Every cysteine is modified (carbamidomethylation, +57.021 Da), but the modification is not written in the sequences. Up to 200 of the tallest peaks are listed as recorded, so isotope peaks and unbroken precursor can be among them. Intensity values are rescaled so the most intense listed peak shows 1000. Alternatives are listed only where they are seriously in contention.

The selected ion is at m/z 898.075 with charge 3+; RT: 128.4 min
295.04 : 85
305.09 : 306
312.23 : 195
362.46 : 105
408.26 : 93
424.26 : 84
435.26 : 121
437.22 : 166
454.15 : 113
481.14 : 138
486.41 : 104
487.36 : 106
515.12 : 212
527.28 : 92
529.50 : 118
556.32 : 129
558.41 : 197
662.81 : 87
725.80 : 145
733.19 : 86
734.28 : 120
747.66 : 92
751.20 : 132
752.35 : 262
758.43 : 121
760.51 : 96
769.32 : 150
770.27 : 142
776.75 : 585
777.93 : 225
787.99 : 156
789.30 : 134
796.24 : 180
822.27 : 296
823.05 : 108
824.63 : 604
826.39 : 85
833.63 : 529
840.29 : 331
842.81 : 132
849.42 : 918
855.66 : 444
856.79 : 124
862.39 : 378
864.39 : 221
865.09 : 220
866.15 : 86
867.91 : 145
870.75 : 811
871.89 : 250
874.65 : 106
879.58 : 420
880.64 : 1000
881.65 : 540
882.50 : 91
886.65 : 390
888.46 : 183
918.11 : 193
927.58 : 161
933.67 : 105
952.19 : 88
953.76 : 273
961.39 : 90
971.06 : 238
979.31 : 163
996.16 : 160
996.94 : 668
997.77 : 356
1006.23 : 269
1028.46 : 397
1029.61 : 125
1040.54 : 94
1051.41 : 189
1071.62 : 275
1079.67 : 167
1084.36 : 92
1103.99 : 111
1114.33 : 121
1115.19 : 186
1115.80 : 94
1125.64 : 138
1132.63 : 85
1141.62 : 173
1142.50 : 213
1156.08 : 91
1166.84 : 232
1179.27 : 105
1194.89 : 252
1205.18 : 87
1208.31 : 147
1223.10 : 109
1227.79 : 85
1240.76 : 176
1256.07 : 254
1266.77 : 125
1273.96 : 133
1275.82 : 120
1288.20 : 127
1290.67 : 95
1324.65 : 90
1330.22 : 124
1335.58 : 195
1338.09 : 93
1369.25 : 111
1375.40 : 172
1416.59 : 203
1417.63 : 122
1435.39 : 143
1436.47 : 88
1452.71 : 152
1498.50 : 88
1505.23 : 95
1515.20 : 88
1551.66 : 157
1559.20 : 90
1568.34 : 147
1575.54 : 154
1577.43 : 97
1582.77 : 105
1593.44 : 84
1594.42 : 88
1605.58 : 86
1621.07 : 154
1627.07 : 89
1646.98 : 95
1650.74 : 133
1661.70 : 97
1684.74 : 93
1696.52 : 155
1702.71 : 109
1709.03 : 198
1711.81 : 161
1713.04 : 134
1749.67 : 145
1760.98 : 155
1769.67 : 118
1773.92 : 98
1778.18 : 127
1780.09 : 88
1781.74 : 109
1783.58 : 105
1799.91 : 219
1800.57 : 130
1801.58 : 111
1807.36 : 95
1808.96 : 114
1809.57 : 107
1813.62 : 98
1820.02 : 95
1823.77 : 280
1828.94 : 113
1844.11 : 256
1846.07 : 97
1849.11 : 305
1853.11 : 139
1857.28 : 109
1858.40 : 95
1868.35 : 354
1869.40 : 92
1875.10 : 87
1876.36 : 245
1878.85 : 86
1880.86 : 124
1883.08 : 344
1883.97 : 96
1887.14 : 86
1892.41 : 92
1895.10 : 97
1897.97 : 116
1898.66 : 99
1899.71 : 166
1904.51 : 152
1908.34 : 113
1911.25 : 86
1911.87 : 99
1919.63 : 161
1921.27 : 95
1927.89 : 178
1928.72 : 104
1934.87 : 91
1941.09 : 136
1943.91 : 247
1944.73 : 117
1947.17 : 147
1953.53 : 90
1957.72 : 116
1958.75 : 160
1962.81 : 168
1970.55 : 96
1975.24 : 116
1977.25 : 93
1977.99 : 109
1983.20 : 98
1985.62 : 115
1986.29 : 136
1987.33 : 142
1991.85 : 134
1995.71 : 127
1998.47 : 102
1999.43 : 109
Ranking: {"TTGSTSFSAGVDNVQVLM[+15.9949]ECTEGGTK": "very likely, 90%"}
Modifications: oxidation on M18; Bonds covered: 11 of 25; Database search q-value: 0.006; Taxon: Amphora coffeiformis; Residues the ladder does not order: T1-S6, G10-V14, M18-E19, C20-G23, T25-K26
Ion assignments: 305.09 y3; 662.81 b14++; 752.35 y7; 769.32 b8; 776.75 b16++; 840.29 b9; 971.06 b19++; 1006.23 y19++; 1028.46 y9; 1029.61 y9 13C; 1079.67 y20++; 1141.62 y10; 1223.10 b24++; 1240.76 y11; 1324.65 b14; 1452.71 b15; 1551.66 b16

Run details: Sampled organism(s): Amphora coffeiformis. The sample: material: adhesive trail material. Enzyme used for proteolysis: trypsin. Expect fragment mass errors of up to 0.5 m/z.